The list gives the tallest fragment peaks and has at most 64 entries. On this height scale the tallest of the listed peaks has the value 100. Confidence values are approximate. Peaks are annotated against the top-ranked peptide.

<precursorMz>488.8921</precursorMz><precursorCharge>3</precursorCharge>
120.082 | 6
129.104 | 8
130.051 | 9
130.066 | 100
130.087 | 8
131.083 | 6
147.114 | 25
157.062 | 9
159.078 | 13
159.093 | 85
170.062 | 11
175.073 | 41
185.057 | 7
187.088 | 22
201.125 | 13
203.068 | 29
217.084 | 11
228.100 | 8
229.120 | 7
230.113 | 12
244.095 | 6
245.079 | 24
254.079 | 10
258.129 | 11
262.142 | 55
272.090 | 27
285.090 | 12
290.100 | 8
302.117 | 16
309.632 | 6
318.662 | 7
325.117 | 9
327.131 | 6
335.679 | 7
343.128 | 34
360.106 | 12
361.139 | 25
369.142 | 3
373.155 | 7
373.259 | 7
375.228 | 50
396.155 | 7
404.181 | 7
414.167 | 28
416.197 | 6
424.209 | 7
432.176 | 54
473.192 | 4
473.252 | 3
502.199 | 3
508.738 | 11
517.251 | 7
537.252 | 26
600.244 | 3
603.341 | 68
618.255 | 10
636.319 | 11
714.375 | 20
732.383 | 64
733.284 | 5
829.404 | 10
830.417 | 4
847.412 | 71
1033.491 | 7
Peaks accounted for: y1 (147.114) | y2 (262.142) | y3 (375.228) | y5 (603.341) | y6 (732.383) | y7 (847.412) | y7 2+ (424.209) | y8 (1033.491) | y8 2+ (517.251) | b2 (203.068) | b3 (290.100) | b4 (361.139) | b5 (432.176) | b6 (618.255) | b7 (733.284) | y1-H2O (129.104) | y1-NH3 (130.087) | y6-H2O (714.375) | y7-H2O (829.404) | y8-NH3 2+ (508.738) | b2-H2O (185.057) | b3-H2O (272.090) | b4-H2O (343.128) | b5-H2O (414.167) | b6-H2O (600.244) | a2 (175.073) | a5 (404.181) | internal-SA-CO (131.083) | internal-SA (159.078) | internal-DL-CO (201.125) | internal-DE-CO (217.084) | internal-DL (229.120) | internal-DE (245.079) | internal-WD (302.117) | internal-DED (360.106) | internal-AWD (373.155) | internal-SAAW (416.197) | internal-DEDL (473.192) | internal-AWDE (502.199) | imm(W) (159.093)
Candidate: DSSAAWDEDLLDK, probability 0.99
Modified residues: none | Mass error: +8.8 ppm | Bonds covered: 10 of 12 | Organism: Homo sapiens

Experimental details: Source species: Homo sapiens. Digestion enzyme: trypsin. Spectra were acquired by HCD fragmentation.